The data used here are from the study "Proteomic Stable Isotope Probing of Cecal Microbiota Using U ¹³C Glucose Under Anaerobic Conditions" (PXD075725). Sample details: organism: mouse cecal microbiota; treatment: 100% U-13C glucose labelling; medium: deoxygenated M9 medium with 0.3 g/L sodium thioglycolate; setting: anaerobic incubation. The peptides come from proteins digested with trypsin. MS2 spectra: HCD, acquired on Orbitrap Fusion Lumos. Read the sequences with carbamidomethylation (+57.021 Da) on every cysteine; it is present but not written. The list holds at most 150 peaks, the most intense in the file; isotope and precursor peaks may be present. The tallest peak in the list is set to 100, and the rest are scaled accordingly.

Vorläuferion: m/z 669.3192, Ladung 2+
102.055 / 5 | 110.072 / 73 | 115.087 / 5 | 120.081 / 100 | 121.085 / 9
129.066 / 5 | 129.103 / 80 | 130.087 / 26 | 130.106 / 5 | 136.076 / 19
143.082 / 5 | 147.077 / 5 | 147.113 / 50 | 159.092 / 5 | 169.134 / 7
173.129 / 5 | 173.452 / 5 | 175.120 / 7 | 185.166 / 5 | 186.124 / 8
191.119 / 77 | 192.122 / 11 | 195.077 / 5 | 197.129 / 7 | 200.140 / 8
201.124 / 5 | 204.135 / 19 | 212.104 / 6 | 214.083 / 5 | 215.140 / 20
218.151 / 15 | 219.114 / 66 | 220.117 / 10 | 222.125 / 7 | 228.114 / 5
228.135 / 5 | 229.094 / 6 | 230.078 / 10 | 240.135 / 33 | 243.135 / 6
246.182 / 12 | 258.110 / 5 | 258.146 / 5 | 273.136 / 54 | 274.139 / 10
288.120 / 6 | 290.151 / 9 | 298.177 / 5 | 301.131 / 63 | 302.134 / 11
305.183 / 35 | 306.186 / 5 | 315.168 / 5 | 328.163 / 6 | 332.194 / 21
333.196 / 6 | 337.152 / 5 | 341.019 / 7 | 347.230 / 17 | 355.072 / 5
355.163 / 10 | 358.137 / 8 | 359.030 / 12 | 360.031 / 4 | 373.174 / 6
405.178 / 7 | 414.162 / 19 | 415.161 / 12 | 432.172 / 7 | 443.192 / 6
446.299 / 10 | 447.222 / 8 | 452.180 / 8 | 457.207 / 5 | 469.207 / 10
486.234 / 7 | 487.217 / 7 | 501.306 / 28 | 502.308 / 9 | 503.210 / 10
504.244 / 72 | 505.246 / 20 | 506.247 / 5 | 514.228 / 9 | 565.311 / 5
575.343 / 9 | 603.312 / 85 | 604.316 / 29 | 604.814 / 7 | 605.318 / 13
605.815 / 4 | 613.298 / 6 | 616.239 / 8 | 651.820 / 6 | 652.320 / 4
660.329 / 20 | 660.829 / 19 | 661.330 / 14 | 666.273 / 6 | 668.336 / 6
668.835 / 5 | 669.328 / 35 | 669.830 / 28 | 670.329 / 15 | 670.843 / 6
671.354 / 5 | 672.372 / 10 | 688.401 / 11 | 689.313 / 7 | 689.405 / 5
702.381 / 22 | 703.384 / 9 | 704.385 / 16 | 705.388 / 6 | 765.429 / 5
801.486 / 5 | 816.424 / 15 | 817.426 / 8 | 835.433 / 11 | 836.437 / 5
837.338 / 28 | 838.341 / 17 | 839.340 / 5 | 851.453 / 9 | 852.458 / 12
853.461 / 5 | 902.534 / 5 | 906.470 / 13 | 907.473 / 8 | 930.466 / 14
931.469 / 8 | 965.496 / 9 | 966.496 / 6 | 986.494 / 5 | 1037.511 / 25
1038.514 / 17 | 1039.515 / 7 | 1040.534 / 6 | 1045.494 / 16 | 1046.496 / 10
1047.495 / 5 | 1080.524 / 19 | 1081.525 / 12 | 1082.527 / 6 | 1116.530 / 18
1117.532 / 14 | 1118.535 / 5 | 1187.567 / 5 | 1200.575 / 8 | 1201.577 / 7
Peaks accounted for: imm(H) = 110.072; y_1-H2O = 129.103; y_1-NH3 = 130.087; y_1-H2O iso1 = 130.106; imm(Y) = 136.076; y_1 = 147.113; y_2-H2O = 186.124; y_2 = 204.135; int(VTG-H2O) = 240.135; int(VTG) = 258.146; a_2 = 273.136; a_2 iso1 = 274.139; int(PVT) = 298.177; b_2 = 301.131; b_2 iso1 = 302.134; y_3 = 305.183; y_3 iso1 = 306.186; b_3-H2O = 414.162; b_3-H2O iso1 = 415.161; b_3 = 432.172; y_5 = 501.306; y_5 iso1 = 502.308; b_4 = 503.210; b_5 = 666.273; y_7 = 672.372; y_8 = 835.433; y_8 iso1 = 836.437; b_7 = 837.338; b_7 iso1 = 838.341; b_7 iso2 = 839.340; y_9 = 906.470; y_9 iso1 = 907.473; y_10 = 1037.511; y_10 iso1 = 1038.514; y_10 iso2 = 1039.515; y_11 = 1200.575; y_11 iso1 = 1201.577
First choice: HYMAYGNPVTGK
How sure: very high
Calculated monoisotopic mass: 1336.6234 Da | Error: +0.3 ppm | Matched intensity: 35% | Backbone bonds with an ion: 9 of 11 | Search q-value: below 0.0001 | Residues whose order the peaks leave open: G6-N7, P8-V9